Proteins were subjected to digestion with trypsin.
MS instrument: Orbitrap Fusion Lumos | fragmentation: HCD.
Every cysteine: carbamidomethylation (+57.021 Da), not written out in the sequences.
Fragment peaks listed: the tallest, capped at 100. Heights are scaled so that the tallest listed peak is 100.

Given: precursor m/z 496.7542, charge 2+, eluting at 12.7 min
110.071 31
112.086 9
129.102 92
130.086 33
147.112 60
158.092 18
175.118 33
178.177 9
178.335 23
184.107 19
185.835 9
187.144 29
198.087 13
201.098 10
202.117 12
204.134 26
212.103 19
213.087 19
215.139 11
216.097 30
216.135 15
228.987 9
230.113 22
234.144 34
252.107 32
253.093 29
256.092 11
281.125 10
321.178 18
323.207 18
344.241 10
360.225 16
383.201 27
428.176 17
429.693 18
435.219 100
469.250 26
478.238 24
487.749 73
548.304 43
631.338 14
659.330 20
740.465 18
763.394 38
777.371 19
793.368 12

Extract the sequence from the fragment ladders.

The precursor, m/z 496.7542 with charge state 2+, has neutral mass 991.494 Da.

y ions, from the C-terminus, starting at water plus a proton (19.018):
y1 147.112: +128.094 = K
y2 234.144: +87.032 = S
y3 321.178: +87.034 = S
y? 435.219: +114.041 = perhaps N, or G + G
y? 548.304: +113.085 = L/I
y? 763.394: +215.090 = tentatively N + T, or Q + S, order unknown
Last y ion to MH+: 229.11 = tentatively Q + T, order unknown

That gives <gap 229.11><gap 215.090>L<gap 114.041>SSK; these steps do not settle the rest. L stands for leucine or isoleucine, which have the same mass.

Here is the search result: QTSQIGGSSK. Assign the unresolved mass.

- QT: calculated 229.106, observed 229.11
- SQ: calculated 215.091, observed 215.090
- GG: calculated 114.043, observed 114.041
Its calculated mass is 991.493 Da, and the precursor gives 991.494.

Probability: 0.99
Peak annotations: {"y1": 147.112, "y2": 234.144, "y3": 321.178, "y5": 435.219, "y6": 548.304, "y8": 763.394, "b2": 230.113, "y1-H2O": 129.102, "y1-NH3": 130.086, "y2-H2O": 216.135, "y7-NH3": 659.330, "b2-H2O": 212.103, "b2-NH3": 213.087, "b4-NH3": 428.176, "a2": 202.117, "p-H2O²⁺": 487.749, "int. SQ-H2O": 198.087, "int. SQ": 216.097}